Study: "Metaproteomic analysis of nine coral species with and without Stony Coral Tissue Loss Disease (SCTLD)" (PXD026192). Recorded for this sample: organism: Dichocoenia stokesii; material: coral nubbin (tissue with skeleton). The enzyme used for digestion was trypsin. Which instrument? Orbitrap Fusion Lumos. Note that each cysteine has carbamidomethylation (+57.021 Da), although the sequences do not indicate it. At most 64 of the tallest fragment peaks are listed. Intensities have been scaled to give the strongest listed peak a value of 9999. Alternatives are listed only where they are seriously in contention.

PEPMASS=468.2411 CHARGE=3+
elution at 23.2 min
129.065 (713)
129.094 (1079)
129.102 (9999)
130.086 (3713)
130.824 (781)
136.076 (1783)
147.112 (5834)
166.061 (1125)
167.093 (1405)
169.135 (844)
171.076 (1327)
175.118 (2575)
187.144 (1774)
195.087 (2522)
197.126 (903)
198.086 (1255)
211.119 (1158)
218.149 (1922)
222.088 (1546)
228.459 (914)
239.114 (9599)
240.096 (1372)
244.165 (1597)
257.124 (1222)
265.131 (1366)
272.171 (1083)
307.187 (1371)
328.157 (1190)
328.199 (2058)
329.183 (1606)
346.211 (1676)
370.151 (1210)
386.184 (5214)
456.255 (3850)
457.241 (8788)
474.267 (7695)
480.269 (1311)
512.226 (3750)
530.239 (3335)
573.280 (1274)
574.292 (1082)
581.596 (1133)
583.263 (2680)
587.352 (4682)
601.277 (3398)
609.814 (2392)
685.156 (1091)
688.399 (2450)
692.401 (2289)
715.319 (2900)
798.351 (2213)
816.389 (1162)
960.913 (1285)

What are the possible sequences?
THFGSANTLQQAK (high)

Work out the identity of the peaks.
m/z 147.112: y1 +K
m/z 218.149: y2 +A
m/z 346.211: y3 +Q
m/z 474.267: y4 +Q
m/z 587.352: y5 +L
m/z 688.399: y6 +T
m/z 239.114: b2 +TH
m/z 386.184: b3 +F
m/z 530.239: b5 +GS
m/z 601.277: b6 +A
m/z 715.319: b7 +N
m/z 129.102: y1-H2O
m/z 130.086: y1-NH3
m/z 328.199: y3-H2O
m/z 329.183: y3-NH3
m/z 456.255: y4-H2O
m/z 457.241: y4-NH3
m/z 574.292: y11-NH3++
m/z 512.226: b5-H2O
m/z 583.263: b6-H2O
m/z 798.351: b8-H2O
m/z 211.119: a2
m/z 573.280: a6
m/z 257.124: QQ internal

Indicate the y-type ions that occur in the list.
y1, y2, y3, y4, y5 and y6.

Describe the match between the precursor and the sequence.
Taking 468.2406 as the calculated m/z, the error equals +1.0 ppm.